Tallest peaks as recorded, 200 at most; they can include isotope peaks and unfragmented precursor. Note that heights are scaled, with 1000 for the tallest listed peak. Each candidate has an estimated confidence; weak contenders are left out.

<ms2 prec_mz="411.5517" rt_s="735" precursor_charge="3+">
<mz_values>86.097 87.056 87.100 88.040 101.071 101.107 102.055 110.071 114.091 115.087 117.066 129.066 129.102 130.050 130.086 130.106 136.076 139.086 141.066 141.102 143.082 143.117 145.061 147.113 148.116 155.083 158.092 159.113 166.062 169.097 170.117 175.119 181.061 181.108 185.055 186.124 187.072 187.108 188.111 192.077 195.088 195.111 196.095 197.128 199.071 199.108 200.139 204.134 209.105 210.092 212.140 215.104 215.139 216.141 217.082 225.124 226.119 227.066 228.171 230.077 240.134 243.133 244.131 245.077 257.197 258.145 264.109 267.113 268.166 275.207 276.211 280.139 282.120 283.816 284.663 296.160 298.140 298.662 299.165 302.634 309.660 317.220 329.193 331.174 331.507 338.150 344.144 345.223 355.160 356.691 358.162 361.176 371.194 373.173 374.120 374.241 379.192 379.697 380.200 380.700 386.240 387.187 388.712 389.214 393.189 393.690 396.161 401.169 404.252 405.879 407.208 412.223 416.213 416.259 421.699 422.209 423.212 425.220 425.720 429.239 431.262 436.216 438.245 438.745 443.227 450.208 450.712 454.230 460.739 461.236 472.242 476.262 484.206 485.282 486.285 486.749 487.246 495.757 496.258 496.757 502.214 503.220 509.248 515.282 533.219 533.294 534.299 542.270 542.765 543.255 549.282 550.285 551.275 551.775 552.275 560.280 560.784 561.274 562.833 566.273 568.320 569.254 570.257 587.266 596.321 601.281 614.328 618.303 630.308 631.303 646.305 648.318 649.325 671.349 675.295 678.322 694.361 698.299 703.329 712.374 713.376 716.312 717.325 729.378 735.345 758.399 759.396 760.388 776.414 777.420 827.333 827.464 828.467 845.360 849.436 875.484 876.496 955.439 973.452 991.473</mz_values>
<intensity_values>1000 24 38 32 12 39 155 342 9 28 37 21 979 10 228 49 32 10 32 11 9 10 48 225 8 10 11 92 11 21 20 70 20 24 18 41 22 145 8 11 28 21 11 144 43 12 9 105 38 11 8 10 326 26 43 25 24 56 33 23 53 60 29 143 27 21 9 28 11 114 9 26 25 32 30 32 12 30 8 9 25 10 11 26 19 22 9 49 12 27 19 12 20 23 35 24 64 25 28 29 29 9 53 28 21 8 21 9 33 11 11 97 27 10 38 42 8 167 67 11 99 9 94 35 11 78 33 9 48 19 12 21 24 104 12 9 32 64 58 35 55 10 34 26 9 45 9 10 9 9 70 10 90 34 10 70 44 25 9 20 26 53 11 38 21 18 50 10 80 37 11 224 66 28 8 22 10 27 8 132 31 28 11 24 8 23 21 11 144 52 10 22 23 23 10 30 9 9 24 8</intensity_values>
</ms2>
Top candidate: IEDVKDEEKK 99%
Mods: none
Cleavages seen: 9 of 9
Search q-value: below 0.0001
Source protein: NAD-dependent epimerase/dehydratase domain-containing protein (MEDL_32712, A0A8S3SEA7)
Species: Mytilus edulis
Neutral mass: 1231.633 Da
Annotated peaks: 86.097 -> immonium L/I, 129.102 -> y1-H2O, 215.139 -> a2, 130.086 -> y1-NH3, 147.113 -> y1, 648.318 -> y5, 102.055 -> immonium E, 776.414 -> y6, 275.207 -> y2, 438.245 -> y7^2+, 551.275 -> y9-H2O^2+, 630.308 -> y5-H2O, 560.280 -> y9^2+, 649.325 -> y5 isotope, 495.757 -> y8^2+, 243.133 -> b2, 496.258 -> y8^2+ isotope, 502.214 -> int KDEE, 388.712 -> y6^2+, 777.420 -> y6 isotope, 130.106 -> y1-H2O isotope, 533.294 -> y4, 560.784 -> y9^2+ isotope, 101.107 -> immonium K, 87.100 -> immonium L/I isotope, 496.757 -> y8^2+ 2nd isotope, 374.120 -> int DEE, 438.745 -> y7^2+ isotope, 551.775 -> y9-H2O^2+ isotope, 404.252 -> y3, 487.246 -> y8-NH3^2+, 88.040 -> immonium D, 875.484 -> y7, 386.240 -> y3-H2O, 389.214 -> y6^2+ isotope, 257.197 -> y2-H2O, 216.141 -> a2 isotope, 515.282 -> y4-H2O, 225.124 -> b2-H2O, 373.173 -> int KDE, 758.399 -> y6-H2O, 759.396 -> y6-H2O isotope, 258.145 -> y4-H2O^2+, 358.162 -> b3, 472.242 -> int EDVK, 355.160 -> int KDE-H2O, 405.879 -> parent-NH3^3+, 429.239 -> y7-H2O^2+, 503.220 -> int KDEE isotope, 552.275 -> y9-H2O^2+ 2nd isotope, 486.749 -> y8-H2O^2+, 534.299 -> y4 isotope, 344.144 -> int EDV, 387.187 -> int EEK, 276.211 -> y2 isotope, 148.116 -> y1 isotope
Further peaks fit a co-eluting peptide: SGEGM(+15.99)GIR [z=2] - 145.061 -> b2, 175.119 -> y1, 345.223 -> y3, 549.282 -> y5, 678.322 -> y6, 735.345 -> y7

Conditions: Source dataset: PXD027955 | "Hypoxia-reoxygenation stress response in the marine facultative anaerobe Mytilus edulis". Material from Mytilus edulis was analysed. Sample details: material: digestive gland mitochondria; extract: phosphoprotein enrichment; treatment: normoxic control. For digestion, trypsin was used. The instrument was Q Exactive.